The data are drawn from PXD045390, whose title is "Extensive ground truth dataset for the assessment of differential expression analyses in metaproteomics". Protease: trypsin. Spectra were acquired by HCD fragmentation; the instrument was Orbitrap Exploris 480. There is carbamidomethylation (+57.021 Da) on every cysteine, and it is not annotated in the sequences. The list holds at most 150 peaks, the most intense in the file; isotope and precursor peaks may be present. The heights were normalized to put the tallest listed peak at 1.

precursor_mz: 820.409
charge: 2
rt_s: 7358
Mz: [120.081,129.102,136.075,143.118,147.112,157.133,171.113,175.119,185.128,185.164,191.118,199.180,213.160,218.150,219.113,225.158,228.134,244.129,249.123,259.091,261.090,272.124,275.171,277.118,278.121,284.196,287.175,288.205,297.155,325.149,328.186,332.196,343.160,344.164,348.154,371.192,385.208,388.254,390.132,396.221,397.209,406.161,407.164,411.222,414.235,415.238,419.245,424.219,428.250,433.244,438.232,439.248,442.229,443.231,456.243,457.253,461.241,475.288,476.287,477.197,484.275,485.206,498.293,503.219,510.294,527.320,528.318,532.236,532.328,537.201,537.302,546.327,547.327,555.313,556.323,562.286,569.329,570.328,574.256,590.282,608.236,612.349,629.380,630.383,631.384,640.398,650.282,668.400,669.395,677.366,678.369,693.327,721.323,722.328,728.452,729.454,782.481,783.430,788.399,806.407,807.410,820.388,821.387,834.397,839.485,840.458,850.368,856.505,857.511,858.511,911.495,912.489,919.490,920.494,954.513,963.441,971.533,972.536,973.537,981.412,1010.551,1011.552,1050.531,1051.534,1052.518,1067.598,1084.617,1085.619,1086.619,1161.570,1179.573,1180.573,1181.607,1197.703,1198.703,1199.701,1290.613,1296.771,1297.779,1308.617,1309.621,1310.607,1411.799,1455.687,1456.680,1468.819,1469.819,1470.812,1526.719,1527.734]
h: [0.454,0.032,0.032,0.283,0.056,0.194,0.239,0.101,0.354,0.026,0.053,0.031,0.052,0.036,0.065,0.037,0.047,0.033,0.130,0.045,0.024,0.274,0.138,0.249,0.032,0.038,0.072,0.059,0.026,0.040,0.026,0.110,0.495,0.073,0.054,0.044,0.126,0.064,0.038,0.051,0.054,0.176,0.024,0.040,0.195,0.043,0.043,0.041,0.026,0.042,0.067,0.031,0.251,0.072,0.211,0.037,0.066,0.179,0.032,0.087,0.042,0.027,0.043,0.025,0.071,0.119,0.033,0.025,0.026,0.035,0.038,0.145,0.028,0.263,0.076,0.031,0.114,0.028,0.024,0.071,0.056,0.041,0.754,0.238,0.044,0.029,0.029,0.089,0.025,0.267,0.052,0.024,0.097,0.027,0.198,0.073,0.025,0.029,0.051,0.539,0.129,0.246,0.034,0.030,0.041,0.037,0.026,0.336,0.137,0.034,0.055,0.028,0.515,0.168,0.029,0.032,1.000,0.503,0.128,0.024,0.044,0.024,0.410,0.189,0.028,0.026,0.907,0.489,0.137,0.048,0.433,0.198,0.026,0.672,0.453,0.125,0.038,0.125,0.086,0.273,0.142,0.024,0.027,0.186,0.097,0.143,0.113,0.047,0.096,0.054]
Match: IAFEEMLEMASLGAK - 0.99
PTMs: none
Calculated monoisotopic mass: 1638.7997 Da
Explained intensity: 34%
Bonds covered: 14 of 14
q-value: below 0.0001
Order taken from the database: none
Ions assigned:
120.081	Imm-F
129.102	y1-H2O
147.112	y1
157.133	a2
185.128	b2
218.150	y2
275.171	y3
332.196	b3
348.154	internal AFE
388.254	y4
390.132	internal EEM
406.161	internal FEE
407.164	internal FEE 13C
433.244	a4
461.241	b4
475.288	y5
476.287	y5 13C
477.197	internal AFEE
503.219	internal EEML
537.201	internal FEEM
546.327	y6
547.327	y6 13C
562.286	a5
590.282	b5
677.366	y7
678.369	y7 13C
693.327	a6
721.323	b6
722.328	b6 13C
788.399	y8-H2O
806.407	y8
807.410	y8 13C
834.397	b7
919.490	y9
920.494	y9 13C
963.441	b8
1050.531	y10
1051.534	y10 13C
1161.570	y11-H2O
1179.573	y11
1180.573	y11 13C
1290.613	y12-H2O
1308.617	y12
1309.621	y12 13C
1455.687	y13
1456.680	y13 13C
1526.719	y14
1527.734	y14 13C
Another precursor seems to contribute: AVGDVLIDQVPLMLR (2+), giving b2 171.113, y1 175.119, b3 228.134, y2 288.205, b4 343.160, y3 419.245, b5 442.229, y4 532.328, b6 555.313, y5 629.380, b7 668.400, y6 728.452, b8 783.430, y7 856.505, y8 971.533, b10 1010.551, y9 1084.617, y10 1197.703, y11 1296.771, y12 1411.799, y13 1468.819